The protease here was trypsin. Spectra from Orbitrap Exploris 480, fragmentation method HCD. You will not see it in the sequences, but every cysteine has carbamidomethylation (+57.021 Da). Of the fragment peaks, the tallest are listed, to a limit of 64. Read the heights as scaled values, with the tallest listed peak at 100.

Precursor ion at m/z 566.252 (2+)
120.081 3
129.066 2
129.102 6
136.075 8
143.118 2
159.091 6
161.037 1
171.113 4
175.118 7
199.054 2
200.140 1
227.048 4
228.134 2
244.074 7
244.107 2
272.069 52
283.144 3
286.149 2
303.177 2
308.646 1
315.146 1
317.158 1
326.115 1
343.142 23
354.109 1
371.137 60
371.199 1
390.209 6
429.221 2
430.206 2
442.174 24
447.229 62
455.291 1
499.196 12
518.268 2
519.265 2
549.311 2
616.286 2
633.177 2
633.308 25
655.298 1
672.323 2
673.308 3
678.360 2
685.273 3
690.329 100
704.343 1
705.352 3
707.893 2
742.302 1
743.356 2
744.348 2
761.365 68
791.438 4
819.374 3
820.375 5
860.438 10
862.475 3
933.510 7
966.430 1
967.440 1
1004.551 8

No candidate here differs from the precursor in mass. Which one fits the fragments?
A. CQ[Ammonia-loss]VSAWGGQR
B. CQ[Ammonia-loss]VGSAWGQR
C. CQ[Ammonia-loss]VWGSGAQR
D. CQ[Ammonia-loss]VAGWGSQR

Answer: D

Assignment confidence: 90%
Ion assignments: int AG (129.066); int VA-CO (143.118); immonium W (159.091); int VA (171.113); y1 (175.118); int VAG (228.134); a2 (244.074); int GW (244.107); b2 (272.069); y2-NH3 (286.149); y2 (303.177); y5-NH3++ (308.646); int AGW (315.146); y5++ (317.158); a3 (343.142); b3-NH3 (354.109); b3 (371.137); y3 (390.209); y4-H2O (429.221); y4-NH3 (430.206); b4 (442.174); y4 (447.229); b5 (499.196); y5-NH3 (616.286); y5 (633.308); y6-H2O (672.323); y6-NH3 (673.308); b6 (685.273); y6 (690.329); b7 (742.302); y7-H2O (743.356); y7 (761.365); y8 (860.438)